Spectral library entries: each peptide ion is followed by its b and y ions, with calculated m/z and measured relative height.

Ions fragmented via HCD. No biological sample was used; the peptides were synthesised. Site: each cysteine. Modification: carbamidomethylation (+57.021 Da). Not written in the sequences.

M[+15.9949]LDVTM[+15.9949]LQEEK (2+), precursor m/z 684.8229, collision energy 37
<peaks>
147.1128  23 <y1>
261.1267  100 <b2>
276.1554  27 <y2>
376.1537  76 <b3>
405.1980  22 <y3>
475.2221  9 <b4>
533.2566  35 <y4>
576.2698  11 <b5>
646.3406  41 <y5>
793.3760  19 <y6>
894.4237  40 <y7>
993.4921  19 <y8>
1108.5190  28 <y9>
1221.6031  3 <y10>
</peaks>

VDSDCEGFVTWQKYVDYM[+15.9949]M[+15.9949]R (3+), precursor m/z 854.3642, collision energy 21
<peaks>
215.1026  78 <b2>
302.1347  10 <b3>
417.1616  16 <b4>
569.2570  21 <y8^2+>
632.2531  18 <y4>
633.2863  18 <y9^2+>
706.2349  19 <b6>
726.3259  32 <y10^2+>
747.2800  31 <y5>
776.8405  60 <b13^2+>
776.8498  60 <y11^2+>
826.3840  84 <y12^2+>
846.3484  34 <y6>
858.3721  11 <b14^2+>
899.9182  18 <y13^2+>
910.3247  10 <b8>
928.4290  93 <y14^2+>
992.9503  49 <y15^2+>
1009.3931  26 <b9>
1009.4117  26 <y7>
1072.9656  57 <y16^2+>
1130.4790  36 <y17^2+>
1173.9950  100 <y18^2+>
1231.5085  35 <y19^2+>
</peaks>

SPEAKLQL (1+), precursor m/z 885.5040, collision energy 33
<peaks>
185.0921  38 <b2>
260.1605  5 <y2>
314.1347  86 <b3>
385.1718  79 <b4>
501.3395  27 <y4>
513.2667  59 <b5>
572.3766  17 <y5>
626.3508  100 <b6>
754.4094  25 <b7>
</peaks>

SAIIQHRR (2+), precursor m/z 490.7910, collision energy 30
<peaks>
159.0764  15 <b2>
175.1190  100 <y1>
272.1605  52 <b3>
298.6724  12 <y4^2+>
331.2201  7 <y2>
355.2144  16 <y5^2+>
385.2445  8 <b4>
411.7565  23 <y6^2+>
447.2750  8 <y7^2+>
468.2790  10 <y3>
596.3375  9 <y4>
709.4216  11 <y5>
806.4631  35 <b7>
</peaks>

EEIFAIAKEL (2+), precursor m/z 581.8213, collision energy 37
<peaks>
132.1019  11 <y1>
259.0925  100 <b2>
372.1765  12 <b3>
389.2395  49 <y3>
460.2766  37 <y4>
519.2449  2 <b4>
573.3607  15 <y5>
590.2820  4 <b5>
644.3978  22 <y6>
791.4662  11 <y7>
904.5502  2 <y8>
</peaks>